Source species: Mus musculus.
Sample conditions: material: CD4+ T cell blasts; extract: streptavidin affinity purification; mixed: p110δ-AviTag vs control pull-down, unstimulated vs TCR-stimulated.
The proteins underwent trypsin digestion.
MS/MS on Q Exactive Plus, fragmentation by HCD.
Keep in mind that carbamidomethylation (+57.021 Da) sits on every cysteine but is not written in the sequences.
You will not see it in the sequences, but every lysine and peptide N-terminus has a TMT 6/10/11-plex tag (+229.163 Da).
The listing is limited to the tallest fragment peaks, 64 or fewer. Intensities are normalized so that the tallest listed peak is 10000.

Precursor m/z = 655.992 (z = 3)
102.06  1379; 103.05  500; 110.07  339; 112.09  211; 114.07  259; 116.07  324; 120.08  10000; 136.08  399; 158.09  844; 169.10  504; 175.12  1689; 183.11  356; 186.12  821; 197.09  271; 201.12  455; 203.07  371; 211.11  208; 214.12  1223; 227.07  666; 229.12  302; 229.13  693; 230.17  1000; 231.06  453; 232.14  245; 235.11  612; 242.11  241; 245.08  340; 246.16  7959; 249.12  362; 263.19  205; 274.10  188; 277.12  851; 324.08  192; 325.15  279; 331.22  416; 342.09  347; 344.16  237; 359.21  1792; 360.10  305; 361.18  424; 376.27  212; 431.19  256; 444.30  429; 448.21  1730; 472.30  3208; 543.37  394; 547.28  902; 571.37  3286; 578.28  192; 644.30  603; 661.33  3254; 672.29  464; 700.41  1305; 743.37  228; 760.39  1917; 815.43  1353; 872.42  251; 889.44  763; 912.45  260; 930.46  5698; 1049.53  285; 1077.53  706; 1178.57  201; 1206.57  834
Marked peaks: [(175.12, "y(1)+ +R"), (246.16, "y(2)+ +A"), (361.18, "y(3)+ +D"), (448.21, "y(4)+ +S"), (547.28, "y(5)+ +V"), (661.33, "y(6)+ +N"), (760.39, "y(7)+ +V"), (889.44, "y(8)+ +E"), (359.21, "b(1)+ +E"), (472.30, "b(2)+ +L"), (571.37, "b(3)+ +V"), (700.41, "b(4)+ +E"), (815.43, "b(5)+ +D"), (930.46, "b(6)+ +D"), (1077.53, "b(7)+ +F"), (1206.57, "b(8)+ +E"), (158.09, "y(1)-NH3+"), (229.13, "y(2)-NH3+"), (344.16, "y(3)-NH3+"), (431.19, "y(4)-NH3+"), (644.30, "y(6)-NH3+"), (743.37, "y(7)-NH3+"), (872.42, "y(8)-NH3+"), (912.45, "b(6)-H2O+"), (331.22, "a(1)+"), (444.30, "a(2)+"), (543.37, "a(3)+"), (1049.53, "a(7)+"), (186.12, "internal-VN-CO"), (201.12, "internal-VE-CO"), (203.07, "internal-SD"), (211.11, "internal-VE-H2O"), (214.12, "internal-VN"), (227.07, "internal-ED-H2O"), (229.12, "internal-VE"), (231.06, "internal-DD"), (245.08, "internal-ED"), (249.12, "internal-FE-CO"), (274.10, "internal-SDA"), (277.12, "internal-FE"), (342.09, "internal-EDD-H2O"), (360.10, "internal-EDD"), (102.06, "E immonium"), (112.09, "R-NH3 immonium"), (120.08, "F immonium"), (230.17, "intact tag")]
Sequence: ELVEDDFEVNVSDAR (prob. 99%)
Mods: only the fixed ones
Formula: C81[13C]4H133N20[15N]O32
Theoretical neutral mass: 1964.9530 Da
Explained intensity: 91%